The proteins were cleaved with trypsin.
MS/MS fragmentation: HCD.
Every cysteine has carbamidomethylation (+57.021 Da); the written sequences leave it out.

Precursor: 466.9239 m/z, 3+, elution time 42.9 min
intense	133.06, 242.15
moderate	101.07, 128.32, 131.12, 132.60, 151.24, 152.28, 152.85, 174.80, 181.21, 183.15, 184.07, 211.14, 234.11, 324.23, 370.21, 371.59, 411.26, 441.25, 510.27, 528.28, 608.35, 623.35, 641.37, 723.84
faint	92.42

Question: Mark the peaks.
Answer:
| m/z | ion |
|---|---|
| 133.06 | y1+ |
| 234.11 | y2+ |
| 242.15 | b2+ |
| 370.21 | b3+ |
| 441.25 | b4+ |
| 528.28 | b5+ |
| 641.37 | b6+ |
| 510.27 | b5-H2O+ |
| 623.35 | b6-H2O+ |
| 183.15 | internal-LP-CO |
| 211.14 | internal-LP |
| 324.23 | internal-LPL |
| 411.26 | internal-SLPL |
| 101.07 | immonium Q |

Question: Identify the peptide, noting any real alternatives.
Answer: LQQASLPLLSNTN
Posterior probability: 99%

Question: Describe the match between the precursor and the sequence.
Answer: With a calculated m/z of 466.9244, the error comes to -1.1 ppm.